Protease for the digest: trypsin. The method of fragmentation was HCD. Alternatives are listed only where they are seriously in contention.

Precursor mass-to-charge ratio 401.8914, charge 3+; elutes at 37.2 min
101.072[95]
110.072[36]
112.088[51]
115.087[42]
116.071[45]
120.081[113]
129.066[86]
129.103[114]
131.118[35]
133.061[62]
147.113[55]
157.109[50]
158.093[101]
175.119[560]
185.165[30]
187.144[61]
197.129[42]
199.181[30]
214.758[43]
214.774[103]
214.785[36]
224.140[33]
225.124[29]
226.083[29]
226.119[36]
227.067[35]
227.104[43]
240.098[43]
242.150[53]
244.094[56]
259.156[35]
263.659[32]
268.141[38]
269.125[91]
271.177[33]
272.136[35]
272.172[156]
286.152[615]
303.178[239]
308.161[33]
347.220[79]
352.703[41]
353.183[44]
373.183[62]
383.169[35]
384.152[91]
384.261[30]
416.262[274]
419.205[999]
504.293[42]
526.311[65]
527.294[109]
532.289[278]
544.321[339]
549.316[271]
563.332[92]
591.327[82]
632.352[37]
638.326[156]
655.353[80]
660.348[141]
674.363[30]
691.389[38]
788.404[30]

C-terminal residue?
Arginine, symbol R.

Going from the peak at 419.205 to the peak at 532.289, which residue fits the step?
A difference of 113.084 is observed; it matches leucine or isoleucine (L/I), residue mass 113.084.

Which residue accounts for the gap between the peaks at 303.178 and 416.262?
gap=113.084; residue=leucine or isoleucine (L/I); residue mass=113.084

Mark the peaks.
y1 +R 175.119
y2 +Q 303.178
y3 +L 416.262
y4 +Q 544.321
b3 +RFD 419.205
b4 +L 532.289
b5 +Q 660.348
b6 +Q 788.404
y1-H2O 157.109
y1-NH3 158.093
y2-NH3 286.152
y4-H2O 526.311
y4-NH3 527.294
y5-NH3 655.353
a4 504.293
a5 632.352
int LQ 242.150
imm. Q 101.072
imm. R-NH3 112.088
imm. F 120.081

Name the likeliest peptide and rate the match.
RFDLQQLQR (0.99)

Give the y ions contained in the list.
y1, y2, y3 and y4.

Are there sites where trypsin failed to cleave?
The missed-cleavage count is 1, with no cut after R1.